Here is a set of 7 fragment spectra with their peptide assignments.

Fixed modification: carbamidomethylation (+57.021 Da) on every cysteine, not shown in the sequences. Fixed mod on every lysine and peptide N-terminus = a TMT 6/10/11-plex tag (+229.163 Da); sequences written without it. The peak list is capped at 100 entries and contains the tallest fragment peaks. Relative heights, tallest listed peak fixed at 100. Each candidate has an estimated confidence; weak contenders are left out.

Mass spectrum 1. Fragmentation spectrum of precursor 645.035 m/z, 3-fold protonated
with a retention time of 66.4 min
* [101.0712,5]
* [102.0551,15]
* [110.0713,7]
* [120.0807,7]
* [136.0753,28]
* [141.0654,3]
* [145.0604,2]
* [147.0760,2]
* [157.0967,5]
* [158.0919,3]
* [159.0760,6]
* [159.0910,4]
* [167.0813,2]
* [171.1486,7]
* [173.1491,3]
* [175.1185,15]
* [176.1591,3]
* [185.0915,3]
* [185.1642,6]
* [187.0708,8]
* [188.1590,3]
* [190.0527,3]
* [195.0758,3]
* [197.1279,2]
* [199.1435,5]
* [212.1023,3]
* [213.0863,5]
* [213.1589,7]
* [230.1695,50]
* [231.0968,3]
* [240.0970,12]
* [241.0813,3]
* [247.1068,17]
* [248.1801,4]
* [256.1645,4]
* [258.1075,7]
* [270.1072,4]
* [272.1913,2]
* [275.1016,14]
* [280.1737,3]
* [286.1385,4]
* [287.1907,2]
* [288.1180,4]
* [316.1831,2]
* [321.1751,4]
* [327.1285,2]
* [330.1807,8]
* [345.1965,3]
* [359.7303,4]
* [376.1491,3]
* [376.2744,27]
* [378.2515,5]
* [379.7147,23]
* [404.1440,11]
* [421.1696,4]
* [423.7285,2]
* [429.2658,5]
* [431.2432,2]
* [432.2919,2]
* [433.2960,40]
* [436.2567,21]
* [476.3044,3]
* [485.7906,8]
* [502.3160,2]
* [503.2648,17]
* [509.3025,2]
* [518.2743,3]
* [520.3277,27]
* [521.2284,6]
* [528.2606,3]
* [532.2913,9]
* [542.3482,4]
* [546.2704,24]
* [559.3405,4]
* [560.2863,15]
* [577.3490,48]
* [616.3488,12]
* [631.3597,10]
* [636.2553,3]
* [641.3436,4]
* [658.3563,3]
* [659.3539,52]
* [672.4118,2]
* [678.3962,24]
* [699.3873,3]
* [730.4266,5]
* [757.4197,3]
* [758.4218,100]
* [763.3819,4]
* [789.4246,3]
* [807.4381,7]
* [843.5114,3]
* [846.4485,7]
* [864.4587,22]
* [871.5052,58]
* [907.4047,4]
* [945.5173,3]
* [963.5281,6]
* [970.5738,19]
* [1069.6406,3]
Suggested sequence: DNSIVIVVGETGSGK
Posterior probability: 99%
Elemental formula: C78[13C]8H147N19[15N]2O28
Share of listed intensity explained: 65%
Order not fixed by the main ion series: N2-S3
Peaks accounted for: 376.27: y1; 433.30: y2; 520.33: y3; 577.35: y4; 678.40: y5; 807.44: y6; 864.46: y7; 963.53: y8; 345.20: b1; 546.27: b3; 659.35: b4; 758.42: b5; 871.51: b6; 970.57: b7; 1069.64: b8; 502.32: y3-H2O; 559.34: y4-H2O; 280.17: y4-H2O++; 789.42: y6-H2O; 846.45: y7-H2O; 423.73: y7-H2O++; 945.52: y8-H2O; 528.26: b3-H2O; 641.34: b4-H2O; 431.24: a2; 518.27: a3; 631.36: a4; 730.43: a5; 843.51: a6; 141.07: TG-H2O internal; 145.06: GS internal; 157.10: VG internal; 159.08: TG internal; 171.15: VV-CO internal; 185.16: IV-CO internal; 187.07: GE internal; 199.14: VV internal; 213.09: ET-H2O internal; 213.16: IV internal; 231.10: ET internal; 256.16: VVG internal; 270.11: GET-H2O internal; 286.14: VGE internal; 288.12: GET internal; 102.06: immonium E; 230.17: cleaved tag

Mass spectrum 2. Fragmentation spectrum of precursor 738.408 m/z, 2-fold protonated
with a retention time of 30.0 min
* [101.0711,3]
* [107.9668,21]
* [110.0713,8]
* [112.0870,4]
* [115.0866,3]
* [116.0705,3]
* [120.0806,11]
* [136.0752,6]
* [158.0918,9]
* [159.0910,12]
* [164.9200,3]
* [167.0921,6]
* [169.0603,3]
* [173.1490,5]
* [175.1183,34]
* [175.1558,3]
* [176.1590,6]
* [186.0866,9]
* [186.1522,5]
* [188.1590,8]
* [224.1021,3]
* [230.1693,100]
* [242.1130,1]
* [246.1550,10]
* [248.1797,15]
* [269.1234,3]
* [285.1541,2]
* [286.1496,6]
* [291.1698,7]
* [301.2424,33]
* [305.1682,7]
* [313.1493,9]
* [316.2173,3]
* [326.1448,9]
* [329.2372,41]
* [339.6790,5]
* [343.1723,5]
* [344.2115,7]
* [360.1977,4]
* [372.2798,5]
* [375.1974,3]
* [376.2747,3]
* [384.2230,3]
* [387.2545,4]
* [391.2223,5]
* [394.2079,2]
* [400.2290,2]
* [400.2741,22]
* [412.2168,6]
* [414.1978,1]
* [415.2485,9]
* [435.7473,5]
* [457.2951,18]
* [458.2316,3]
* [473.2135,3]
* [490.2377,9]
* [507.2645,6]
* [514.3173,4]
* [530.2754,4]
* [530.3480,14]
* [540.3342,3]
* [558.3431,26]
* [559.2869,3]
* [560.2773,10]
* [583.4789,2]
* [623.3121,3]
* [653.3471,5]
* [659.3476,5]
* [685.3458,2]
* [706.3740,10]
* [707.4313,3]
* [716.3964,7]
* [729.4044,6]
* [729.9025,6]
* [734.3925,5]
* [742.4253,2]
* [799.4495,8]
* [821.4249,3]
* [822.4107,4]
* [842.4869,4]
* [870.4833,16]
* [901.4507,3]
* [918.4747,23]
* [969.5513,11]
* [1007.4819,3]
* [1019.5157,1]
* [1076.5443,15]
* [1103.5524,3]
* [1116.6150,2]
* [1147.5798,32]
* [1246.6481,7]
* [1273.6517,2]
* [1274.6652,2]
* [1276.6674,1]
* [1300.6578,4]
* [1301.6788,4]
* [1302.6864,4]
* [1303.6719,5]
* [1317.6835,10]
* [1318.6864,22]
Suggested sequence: VAGTPSGAVFGQR
Posterior probability: 99%
Elemental formula: C62[13C]4H107N18[15N]O19
Share of listed intensity explained: 61%
Organism: Mus musculus
Order not fixed by the main ion series: G11-Q12
Peaks accounted for: 175.12: y1; 360.20: y3; 507.26: y4; 734.39: y7; 821.42: y8; 918.47: y9; 1019.52: y10; 1076.54: y11; 1147.58: y12; 329.24: b1; 400.27: b2; 457.30: b3; 558.34: b4; 742.43: b6; 799.45: b7; 870.48: b8; 969.55: b9; 1116.62: b10; 158.09: y1-NH3; 286.15: y2-NH3; 343.17: y3-NH3; 490.24: y4-NH3; 901.45: y9-NH3; 540.33: b4-H2O; 301.24: a1; 372.28: a2; 530.35: a4; 842.49: a8; 729.40: p-H2O++; 729.90: p-NH3++; 186.09: GQ internal; 224.10: PSG-H2O internal; 242.11: PSG internal; 313.15: PSGA internal; 412.22: PSGAV internal; 559.29: PSGAVF internal; 101.07: immonium Q; 112.09: immonium R-NH3; 120.08: immonium F; 230.17: cleaved tag

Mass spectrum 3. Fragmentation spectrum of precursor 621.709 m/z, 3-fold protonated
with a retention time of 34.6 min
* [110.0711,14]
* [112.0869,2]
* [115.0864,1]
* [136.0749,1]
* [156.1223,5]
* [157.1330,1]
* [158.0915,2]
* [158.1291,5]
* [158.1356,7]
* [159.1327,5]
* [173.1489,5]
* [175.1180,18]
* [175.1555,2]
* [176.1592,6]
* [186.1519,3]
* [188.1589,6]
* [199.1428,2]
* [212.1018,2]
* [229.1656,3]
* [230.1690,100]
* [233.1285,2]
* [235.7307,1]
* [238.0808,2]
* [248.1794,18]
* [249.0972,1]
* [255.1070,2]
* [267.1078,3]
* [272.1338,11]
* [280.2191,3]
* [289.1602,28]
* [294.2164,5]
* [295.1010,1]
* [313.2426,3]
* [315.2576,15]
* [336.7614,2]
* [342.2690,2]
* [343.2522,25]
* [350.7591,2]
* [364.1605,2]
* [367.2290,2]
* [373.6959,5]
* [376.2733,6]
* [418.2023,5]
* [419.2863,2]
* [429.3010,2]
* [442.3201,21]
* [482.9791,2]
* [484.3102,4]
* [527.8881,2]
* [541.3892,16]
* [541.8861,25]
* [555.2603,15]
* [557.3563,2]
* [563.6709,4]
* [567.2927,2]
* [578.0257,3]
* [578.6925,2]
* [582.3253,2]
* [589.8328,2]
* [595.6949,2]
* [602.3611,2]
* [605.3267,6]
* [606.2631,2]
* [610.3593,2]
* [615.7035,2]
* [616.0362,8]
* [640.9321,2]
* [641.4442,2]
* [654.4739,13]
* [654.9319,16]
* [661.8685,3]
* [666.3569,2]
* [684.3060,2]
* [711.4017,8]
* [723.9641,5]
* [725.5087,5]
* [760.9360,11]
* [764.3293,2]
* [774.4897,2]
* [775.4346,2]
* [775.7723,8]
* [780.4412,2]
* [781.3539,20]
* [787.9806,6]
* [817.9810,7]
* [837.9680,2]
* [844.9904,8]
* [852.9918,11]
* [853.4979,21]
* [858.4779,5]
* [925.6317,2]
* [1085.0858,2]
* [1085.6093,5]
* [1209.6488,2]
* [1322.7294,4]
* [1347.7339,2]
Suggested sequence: IVVLAKPEHENR
Posterior probability: 99%
Elemental formula: C78[13C]8H145N21[15N]2O22
Share of listed intensity explained: 64%
Organism: Mus musculus
Order not fixed by the main ion series: none
Peaks accounted for: 175.12: y1; 289.16: y2; 418.20: y3; 555.26: y4; 684.31: y5; 781.35: y6; 1209.65: y8; 605.33: y8++; 1322.73: y9; 661.87: y9++; 711.40: y10++; 760.94: y11++; 343.25: b1; 442.32: b2; 541.39: b3; 654.47: b4; 725.51: b5; 541.89: b6++; 654.93: b8++; 787.98: b10++; 158.09: y1-NH3; 272.13: y2-NH3; 764.33: y6-NH3; 315.26: a1; 615.70: p-H2O+++; 616.04: p-NH3+++; 199.14: VV internal; 249.10: EH-H2O internal; 267.11: EH internal; 364.16: PEH internal; 429.30: AK internal; 110.07: immonium H; 112.09: immonium R-NH3; 230.17: cleaved tag

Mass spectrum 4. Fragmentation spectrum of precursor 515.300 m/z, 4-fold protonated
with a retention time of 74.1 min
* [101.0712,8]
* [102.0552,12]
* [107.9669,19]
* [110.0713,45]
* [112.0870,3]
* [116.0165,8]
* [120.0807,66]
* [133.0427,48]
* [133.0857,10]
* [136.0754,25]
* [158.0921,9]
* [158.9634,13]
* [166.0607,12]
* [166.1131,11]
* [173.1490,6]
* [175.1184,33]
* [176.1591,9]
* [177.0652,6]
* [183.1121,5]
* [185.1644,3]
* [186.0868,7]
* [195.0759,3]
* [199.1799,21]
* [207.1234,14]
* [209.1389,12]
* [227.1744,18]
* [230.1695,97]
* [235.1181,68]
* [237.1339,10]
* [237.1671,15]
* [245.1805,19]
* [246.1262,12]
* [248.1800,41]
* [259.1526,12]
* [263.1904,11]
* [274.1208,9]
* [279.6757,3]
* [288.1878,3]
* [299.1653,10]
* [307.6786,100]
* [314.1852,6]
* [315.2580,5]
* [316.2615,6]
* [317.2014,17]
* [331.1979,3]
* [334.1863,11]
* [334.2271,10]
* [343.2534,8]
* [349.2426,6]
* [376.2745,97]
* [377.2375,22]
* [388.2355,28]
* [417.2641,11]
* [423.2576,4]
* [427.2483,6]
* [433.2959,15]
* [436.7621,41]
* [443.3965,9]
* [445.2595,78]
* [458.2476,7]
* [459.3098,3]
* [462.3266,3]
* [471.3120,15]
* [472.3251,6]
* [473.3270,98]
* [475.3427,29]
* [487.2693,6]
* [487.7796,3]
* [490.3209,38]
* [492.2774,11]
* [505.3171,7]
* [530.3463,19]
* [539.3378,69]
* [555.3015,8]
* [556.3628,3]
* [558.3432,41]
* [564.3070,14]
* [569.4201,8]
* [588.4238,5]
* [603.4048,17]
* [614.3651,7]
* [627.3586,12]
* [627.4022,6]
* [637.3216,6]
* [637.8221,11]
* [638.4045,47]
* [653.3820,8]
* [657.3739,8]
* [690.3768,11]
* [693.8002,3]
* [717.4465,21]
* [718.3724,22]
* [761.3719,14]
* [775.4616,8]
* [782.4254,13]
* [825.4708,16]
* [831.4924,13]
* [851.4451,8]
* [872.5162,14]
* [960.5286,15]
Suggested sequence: SQLCILLEPHVYK
Posterior probability: 99%
Elemental formula: C89[13C]8H158N20[15N]2O24S
Share of listed intensity explained: 41%
Organism: Mus musculus
Order not fixed by the main ion series: L6-E8
Peaks accounted for: 376.27: y1; 539.34: y2; 638.40: y3; 775.46: y4; 388.24: y4++; 872.52: y5; 436.76: y5++; 614.37: y8++; 317.20: b1; 445.26: b2; 558.34: b3; 718.37: b4; 492.28: y6-H2O++; 427.25: b2-H2O; 417.26: a2; 530.35: a3; 690.38: a4; 334.19: PHV internal; 101.07: immonium Q; 102.06: immonium E; 110.07: immonium H; 133.04: immonium C(cam); 136.08: immonium Y; 230.17: cleaved tag

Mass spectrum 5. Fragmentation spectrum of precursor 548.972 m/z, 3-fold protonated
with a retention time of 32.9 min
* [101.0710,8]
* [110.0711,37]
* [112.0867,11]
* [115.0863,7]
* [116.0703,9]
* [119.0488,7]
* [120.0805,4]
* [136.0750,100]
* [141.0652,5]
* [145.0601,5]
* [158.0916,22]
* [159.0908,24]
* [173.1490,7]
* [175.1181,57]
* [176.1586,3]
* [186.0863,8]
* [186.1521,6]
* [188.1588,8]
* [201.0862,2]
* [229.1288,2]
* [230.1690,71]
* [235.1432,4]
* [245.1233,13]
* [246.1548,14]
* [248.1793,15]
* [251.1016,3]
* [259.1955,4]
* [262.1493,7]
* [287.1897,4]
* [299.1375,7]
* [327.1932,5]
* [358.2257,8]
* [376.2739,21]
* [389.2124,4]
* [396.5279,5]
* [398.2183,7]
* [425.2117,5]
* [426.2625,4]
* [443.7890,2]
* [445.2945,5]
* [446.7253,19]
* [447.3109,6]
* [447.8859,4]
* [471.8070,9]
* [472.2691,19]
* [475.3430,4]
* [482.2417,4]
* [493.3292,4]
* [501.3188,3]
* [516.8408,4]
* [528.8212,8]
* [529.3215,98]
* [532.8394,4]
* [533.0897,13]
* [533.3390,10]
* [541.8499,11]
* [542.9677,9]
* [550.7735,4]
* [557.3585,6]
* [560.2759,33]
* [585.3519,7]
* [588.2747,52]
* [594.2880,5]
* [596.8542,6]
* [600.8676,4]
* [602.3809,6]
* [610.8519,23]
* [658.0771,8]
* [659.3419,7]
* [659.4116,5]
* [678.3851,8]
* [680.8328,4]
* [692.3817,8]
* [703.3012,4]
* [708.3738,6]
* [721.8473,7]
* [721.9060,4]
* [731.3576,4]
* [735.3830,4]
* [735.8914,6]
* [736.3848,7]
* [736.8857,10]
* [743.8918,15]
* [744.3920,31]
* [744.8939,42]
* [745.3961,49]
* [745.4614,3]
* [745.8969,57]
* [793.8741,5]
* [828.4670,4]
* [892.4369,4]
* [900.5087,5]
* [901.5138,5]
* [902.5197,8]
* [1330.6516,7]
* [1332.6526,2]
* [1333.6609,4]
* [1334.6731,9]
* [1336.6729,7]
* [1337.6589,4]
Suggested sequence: GANLKDYYSR
Posterior probability: 99%
Elemental formula: C68[13C]8H119N17[15N]2O21
Share of listed intensity explained: 43%
Organism: Mus musculus
Order not fixed by the main ion series: none
Peaks accounted for: 175.12: y1; 262.15: y2; 425.21: y3; 588.27: y4; 703.30: y5; 287.19: b1; 358.23: b2; 472.27: b3; 585.35: b4; 471.81: b5++; 529.32: b6++; 610.85: b7++; 692.38: b8++; 735.89: b9++; 158.09: y1-NH3; 245.12: y2-NH3; 259.20: a1; 557.36: a4; 542.97: p-H2O+++; 112.09: immonium R-NH3; 136.08: immonium Y; 230.17: cleaved tag

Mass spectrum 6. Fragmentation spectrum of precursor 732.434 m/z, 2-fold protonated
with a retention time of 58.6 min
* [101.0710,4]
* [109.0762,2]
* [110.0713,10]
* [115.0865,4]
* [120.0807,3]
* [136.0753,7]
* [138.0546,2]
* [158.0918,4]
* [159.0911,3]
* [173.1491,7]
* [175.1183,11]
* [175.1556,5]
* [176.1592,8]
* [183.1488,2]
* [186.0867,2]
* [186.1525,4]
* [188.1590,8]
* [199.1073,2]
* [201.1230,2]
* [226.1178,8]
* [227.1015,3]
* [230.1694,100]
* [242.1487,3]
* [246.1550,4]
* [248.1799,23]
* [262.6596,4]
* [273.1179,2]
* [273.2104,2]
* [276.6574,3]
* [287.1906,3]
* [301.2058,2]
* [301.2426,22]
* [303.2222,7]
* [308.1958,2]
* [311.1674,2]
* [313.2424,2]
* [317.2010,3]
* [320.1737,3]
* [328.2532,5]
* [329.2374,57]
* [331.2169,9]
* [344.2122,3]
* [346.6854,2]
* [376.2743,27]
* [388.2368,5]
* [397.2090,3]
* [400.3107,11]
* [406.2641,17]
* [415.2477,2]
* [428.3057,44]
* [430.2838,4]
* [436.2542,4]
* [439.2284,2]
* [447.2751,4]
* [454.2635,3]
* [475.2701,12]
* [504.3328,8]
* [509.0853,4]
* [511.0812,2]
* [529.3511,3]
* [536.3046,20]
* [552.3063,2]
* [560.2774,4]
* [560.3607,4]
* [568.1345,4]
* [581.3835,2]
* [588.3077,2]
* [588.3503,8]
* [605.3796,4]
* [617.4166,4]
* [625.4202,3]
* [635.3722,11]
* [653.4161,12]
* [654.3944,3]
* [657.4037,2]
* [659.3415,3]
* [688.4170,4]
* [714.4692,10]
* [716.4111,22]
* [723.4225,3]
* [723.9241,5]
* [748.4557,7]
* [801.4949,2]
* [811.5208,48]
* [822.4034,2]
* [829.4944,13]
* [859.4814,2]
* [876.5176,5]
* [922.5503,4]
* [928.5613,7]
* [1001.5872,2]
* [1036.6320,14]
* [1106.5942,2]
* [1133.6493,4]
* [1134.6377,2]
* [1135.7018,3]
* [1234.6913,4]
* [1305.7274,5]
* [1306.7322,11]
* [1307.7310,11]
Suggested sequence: TGSLQLVCK
Posterior probability: 99%
Elemental formula: C58[13C]8H116N14[15N]2O18S
Share of listed intensity explained: 36%
Order not fixed by the main ion series: none
Peaks accounted for: 376.27: y1; 536.30: y2; 635.37: y3; 748.46: y4; 876.52: y5; 1133.65: y8; 331.22: b1; 388.24: b2; 475.27: b3; 588.35: b4; 716.41: b5; 829.49: b6; 928.56: b7; 859.48: y5-NH3; 303.22: a1; 447.28: a3; 560.36: a4; 688.42: a5; 801.49: a6; 723.42: p-H2O++; 723.92: p-NH3++; 101.07: immonium Q; 230.17: cleaved tag

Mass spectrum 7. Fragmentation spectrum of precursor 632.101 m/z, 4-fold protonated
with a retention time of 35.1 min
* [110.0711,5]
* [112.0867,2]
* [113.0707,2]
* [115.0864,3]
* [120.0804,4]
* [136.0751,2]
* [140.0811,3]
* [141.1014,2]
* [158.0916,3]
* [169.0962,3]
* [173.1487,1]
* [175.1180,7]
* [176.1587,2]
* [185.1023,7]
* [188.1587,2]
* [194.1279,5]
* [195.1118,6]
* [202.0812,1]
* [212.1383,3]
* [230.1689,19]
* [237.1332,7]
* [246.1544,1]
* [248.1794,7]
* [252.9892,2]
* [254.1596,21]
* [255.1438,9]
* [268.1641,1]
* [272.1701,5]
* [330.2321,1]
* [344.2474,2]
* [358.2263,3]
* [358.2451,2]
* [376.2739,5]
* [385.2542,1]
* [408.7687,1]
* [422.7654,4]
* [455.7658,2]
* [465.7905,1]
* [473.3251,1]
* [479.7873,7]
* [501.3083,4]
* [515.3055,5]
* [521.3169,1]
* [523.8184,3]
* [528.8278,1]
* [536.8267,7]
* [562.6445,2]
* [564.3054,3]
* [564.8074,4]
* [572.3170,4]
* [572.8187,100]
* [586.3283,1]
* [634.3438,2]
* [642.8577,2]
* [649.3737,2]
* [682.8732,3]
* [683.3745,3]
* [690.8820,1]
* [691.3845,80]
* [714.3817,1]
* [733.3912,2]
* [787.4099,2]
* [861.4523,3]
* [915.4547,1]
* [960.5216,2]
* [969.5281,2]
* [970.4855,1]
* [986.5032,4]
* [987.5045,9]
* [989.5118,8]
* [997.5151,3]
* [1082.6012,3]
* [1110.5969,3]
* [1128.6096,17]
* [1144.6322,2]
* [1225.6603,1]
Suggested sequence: QKENADPRPAVQFSNLPR
Posterior probability: 99%
Elemental formula: C105[13C]8H183N31[15N]2O32
Share of listed intensity explained: 73%
Organism: Mus musculus
Order not fixed by the main ion series: P9-A10, S14-N15
Peaks accounted for: 175.12: y1; 272.17: y2; 385.25: y3; 586.33: y5; 733.39: y6; 861.45: y7; 960.52: y8; 1128.61: y10; 564.81: y10++; 642.86: y11++; 691.38: y12++; 358.23: b1; 358.25: b2++; 422.77: b3++; 479.79: b4++; 515.31: b5++; 1144.63: b6; 572.82: b6++; 714.38: b15+++; 158.09: y1-NH3; 254.16: y2-H2O; 255.14: y2-NH3; 1110.60: y10-H2O; 634.34: y11-NH3++; 682.87: y12-NH3++; 564.31: b6-NH3++; 690.88: b8-NH3++; 330.23: a1; 141.10: PA-CO internal; 169.10: PA internal; 202.08: SN internal; 268.16: PAV internal; 521.32: PRPAV internal; 649.37: PRPAVQ internal; 112.09: immonium R-NH3; 120.08: immonium F; 230.17: cleaved tag; 683.37: y12-NH3++ 13C

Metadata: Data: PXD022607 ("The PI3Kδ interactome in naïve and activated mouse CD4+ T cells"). The sample derives from Mus musculus. The sample: material: CD4+ T cell blasts; extract: streptavidin affinity purification; mixed: p110δ-AviTag vs control pull-down, unstimulated vs TCR-stimulated. Protease: trypsin. Recorded with HCD fragmentation (instrument: Q Exactive Plus).